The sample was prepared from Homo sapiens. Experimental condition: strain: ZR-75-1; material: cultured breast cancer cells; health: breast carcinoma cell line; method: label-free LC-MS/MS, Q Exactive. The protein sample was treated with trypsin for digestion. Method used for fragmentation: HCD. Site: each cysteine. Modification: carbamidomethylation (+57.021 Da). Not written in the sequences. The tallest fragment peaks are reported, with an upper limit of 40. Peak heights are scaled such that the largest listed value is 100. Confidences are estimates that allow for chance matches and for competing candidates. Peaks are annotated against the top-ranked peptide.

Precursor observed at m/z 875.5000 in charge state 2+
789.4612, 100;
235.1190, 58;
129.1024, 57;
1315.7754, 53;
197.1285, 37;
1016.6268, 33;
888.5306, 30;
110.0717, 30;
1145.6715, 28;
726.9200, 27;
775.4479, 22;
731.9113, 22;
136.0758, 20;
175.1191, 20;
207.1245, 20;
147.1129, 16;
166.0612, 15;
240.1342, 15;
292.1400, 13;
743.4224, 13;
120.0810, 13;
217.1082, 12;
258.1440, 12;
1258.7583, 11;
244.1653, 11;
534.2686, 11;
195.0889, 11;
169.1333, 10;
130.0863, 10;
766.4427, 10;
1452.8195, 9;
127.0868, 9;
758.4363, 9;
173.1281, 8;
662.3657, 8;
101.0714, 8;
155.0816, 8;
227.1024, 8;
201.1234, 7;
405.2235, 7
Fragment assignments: y1+ +R 175.12; y7+ 789.46; y8+ +V 888.53; y9+ +K 1016.63; y10+ +E 1145.67; y11+ +L 1258.76; y12+ +G 1315.78; y13++ +H 726.92; y14++ +P 775.45; b2+ +VT 201.12; y14-H2O++ 766.44; a2+ 173.13; internal PG-CO 127.09; internal PG 155.08; internal VP-CO 169.13; internal HG 195.09; internal VP 197.13; internal PH-CO 207.12; internal PH 235.12; internal EK-H2O 240.13; internal EK 258.14; internal PHG 292.14; internal PHGL 405.22; internal PHGLE 534.27; internal PHGLEK 662.37; imm. H 110.07; imm. F 120.08
Sequence: VTPHGLEKVPGIFISR
Confidence: very likely
Formula: C81H132N22O21
Monoisotopic mass: 1748.9937 Da
Bonds covered: 9 of 15
Order not shown by the fragments: V1-T2, P10-S15